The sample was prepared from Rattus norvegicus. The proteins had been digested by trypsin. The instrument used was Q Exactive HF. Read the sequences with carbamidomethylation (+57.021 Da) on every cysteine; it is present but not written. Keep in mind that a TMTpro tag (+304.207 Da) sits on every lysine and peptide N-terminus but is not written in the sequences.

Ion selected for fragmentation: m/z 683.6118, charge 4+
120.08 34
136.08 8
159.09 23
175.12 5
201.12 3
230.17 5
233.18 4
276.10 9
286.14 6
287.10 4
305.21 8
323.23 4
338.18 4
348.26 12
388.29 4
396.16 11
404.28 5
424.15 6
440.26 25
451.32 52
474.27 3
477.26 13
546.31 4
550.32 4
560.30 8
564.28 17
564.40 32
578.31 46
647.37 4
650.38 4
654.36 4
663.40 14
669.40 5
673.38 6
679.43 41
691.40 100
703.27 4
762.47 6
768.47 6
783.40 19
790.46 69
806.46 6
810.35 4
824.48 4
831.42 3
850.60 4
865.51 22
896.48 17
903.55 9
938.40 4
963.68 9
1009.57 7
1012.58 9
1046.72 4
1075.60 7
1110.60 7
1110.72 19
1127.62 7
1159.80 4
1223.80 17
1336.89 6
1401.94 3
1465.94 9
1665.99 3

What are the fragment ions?
mz,ion
451.32,y1 +K
564.40,y2 +L
679.43,y3 +D
865.51,y4 +W
1012.58,y5 +F
477.26,b2 +GD
578.31,b3 +T
691.40,b4 +L
790.46,b5 +V
903.55,b6 +L
1075.60,b8 +GD
560.30,b3-H2O
673.38,b4-H2O
550.32,a3
663.40,a4
762.47,a5
286.14,internal LGD
287.10,internal DGN
120.08,imm. F
159.09,imm. W
305.21,tag ion

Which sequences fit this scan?
1. GDTLVLGDMDGNLNFWDLK | almost certain, 99%

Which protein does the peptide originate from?
WD repeat domain 11 (Wdr11, A0A8I6ACB1), residues 720 to 738; number of other genes with the same peptide: 1.

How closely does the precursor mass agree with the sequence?
We calculate m/z 683.6119, so the error is -0.1 ppm.

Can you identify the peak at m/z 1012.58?
What appears at m/z 1012.58 is y5, namely the last 5 residues (FWDLK), charge 1+.